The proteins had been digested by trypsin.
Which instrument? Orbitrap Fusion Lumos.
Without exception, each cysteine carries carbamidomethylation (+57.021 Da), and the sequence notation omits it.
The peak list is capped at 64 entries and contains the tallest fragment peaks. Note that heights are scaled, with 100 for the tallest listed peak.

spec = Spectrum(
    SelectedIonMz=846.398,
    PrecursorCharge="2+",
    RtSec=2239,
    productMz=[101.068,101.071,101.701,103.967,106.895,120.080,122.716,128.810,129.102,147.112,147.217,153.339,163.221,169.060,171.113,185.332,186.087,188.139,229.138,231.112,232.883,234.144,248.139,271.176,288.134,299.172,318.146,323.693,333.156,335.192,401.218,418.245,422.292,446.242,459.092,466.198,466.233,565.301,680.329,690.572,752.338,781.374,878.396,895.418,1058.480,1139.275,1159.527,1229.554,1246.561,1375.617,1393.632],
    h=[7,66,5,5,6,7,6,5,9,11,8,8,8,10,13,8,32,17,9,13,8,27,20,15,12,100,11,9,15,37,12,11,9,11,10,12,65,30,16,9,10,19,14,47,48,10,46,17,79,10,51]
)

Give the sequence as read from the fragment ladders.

At charge 2+, a precursor m/z of 846.398 gives a neutral mass of 1690.781 Da.

Reading the y ions from the C-terminus, with water plus a proton (19.018) as the start:
y1 147.112: +128.094 = K
y2 234.144: +87.032 = S
y3 335.192: +101.048 = T
y4 466.233: +131.041 = M
y5 565.301: +99.068 = V
y6 680.329: +115.028 = D
y7 781.374: +101.045 = T
y8 895.418: +114.044 = N
y9 1058.480: +163.062 = Y
y10 1159.527: +101.047 = T
y11 1246.561: +87.034 = S
y12 1393.632: +147.071 = F
Mass difference, last y ion to MH+: 298.16 = a stretch of undetermined residues

Stepping through the b ions from the N-terminus, beginning from a proton (1.007):
b2 171.113: +170.106 = possibly A + V, or G + L/I (order not shown)
b3 299.172: +128.059 = Q
b4 446.242: +147.070 = F

What the steps support is [gap 170.106]QFSTYNTDVMTSK; they leave the rest open.

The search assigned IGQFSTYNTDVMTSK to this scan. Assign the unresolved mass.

170.106: IG, 170.106 by calculation
Total: 1690.787 Da calculated, 1690.781 Da from the precursor.

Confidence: 99%
Annotated peaks:
b_3+ 299.172
y_11+ 1246.561
Imm-Q 101.071
y_4+ 466.233
y_12+ 1393.632
y_9+ 1058.480
y_8+ 895.418
y_10+ 1159.527
y_3+ 335.192
internal-GQ 186.087
y_5+ 565.301
y_2+ 234.144
y_7+ 781.374
y_6+ 680.329
a_3+ 271.176
internal-GQF 333.156
y_8-NH3+ 878.396
b_2+ 171.113
y_1+ 147.112
b_4+ 446.242
a_4+ 418.245
y_12-H2O+ 1375.617
y_13-H2O++ 752.338
y_1-H2O+ 129.102
Imm-F 120.080